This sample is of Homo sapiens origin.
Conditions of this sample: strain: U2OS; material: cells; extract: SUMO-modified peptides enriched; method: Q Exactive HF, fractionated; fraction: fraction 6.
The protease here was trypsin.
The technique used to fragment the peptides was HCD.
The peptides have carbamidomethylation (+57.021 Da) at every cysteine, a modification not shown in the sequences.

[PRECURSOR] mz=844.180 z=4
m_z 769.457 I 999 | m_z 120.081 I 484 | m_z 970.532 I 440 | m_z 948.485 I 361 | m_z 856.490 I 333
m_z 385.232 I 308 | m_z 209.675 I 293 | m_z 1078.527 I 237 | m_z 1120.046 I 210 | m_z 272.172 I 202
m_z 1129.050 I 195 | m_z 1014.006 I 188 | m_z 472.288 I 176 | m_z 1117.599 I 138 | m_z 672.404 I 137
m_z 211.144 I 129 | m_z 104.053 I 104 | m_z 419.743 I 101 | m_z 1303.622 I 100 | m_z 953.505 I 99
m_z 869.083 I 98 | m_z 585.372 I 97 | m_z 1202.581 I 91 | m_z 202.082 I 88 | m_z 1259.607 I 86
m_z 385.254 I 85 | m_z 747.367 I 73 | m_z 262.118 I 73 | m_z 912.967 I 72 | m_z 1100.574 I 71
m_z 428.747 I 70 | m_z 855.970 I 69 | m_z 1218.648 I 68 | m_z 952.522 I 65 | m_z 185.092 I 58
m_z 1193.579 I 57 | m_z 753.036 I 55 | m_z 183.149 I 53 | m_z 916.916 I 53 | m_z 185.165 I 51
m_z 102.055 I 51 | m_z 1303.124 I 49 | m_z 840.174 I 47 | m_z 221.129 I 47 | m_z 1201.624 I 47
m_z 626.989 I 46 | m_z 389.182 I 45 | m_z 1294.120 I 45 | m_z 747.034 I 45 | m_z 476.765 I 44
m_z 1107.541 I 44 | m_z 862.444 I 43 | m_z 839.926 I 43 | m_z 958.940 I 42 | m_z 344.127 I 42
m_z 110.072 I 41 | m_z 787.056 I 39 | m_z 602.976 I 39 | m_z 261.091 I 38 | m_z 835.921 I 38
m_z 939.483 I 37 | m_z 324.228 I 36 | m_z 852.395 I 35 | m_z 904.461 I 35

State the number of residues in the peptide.
Length: 30 residues.

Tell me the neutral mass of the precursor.
3372.691 Da, from (m/z − 1.00728) × 4.

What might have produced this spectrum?
IPLPPHLCRPMPAQDTAMETFNSPSLSLPR
Est. probability: 0.99

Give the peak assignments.
| m/z | ion |
|---|---|
| 272.17 | y2 |
| 385.25 | y3 |
| 472.29 | y4 |
| 585.37 | y5 |
| 672.40 | y6 |
| 769.46 | y7 |
| 385.23 | y7^2+ |
| 856.49 | y8 |
| 428.75 | y8^2+ |
| 970.53 | y9 |
| 1117.60 | y10 |
| 1218.65 | y11 |
| 1303.62 | y23^2+ |
| 211.14 | b2 |
| 324.23 | b3 |
| 862.44 | b15^2+ |
| 912.97 | b16^2+ |
| 948.49 | b17^2+ |
| 1014.01 | b18^2+ |
| 1078.53 | b19^2+ |
| 1129.05 | b20^2+ |
| 753.04 | b20^3+ |
| 1202.58 | b21^2+ |
| 1259.61 | b22^2+ |
| 1303.12 | b23^2+ |
| 869.08 | b23^3+ |
| 419.74 | y8-H2O^2+ |
| 952.52 | y9-H2O |
| 953.51 | y9-NH3 |
| 476.77 | y9-H2O^2+ |
| 1100.57 | y10-NH3 |
| 1201.62 | y11-NH3 |
| 904.46 | b16-NH3^2+ |
| 939.48 | b17-H2O^2+ |
| 1120.05 | b20-H2O^2+ |
| 1193.58 | b21-H2O^2+ |
| 1294.12 | b23-H2O^2+ |
| 183.15 | a2 |
| 839.93 | parent-NH3^4+ |
| 185.09 | int. SP |
| 202.08 | int. NS |
| 261.09 | int. ME |
| 262.12 | int. FN |
| 102.06 | imm(E) |
| 104.05 | imm(M) |
| 110.07 | imm(H) |
| 120.08 | imm(F) |
| 840.17 | parent-NH3^4+ iso1 |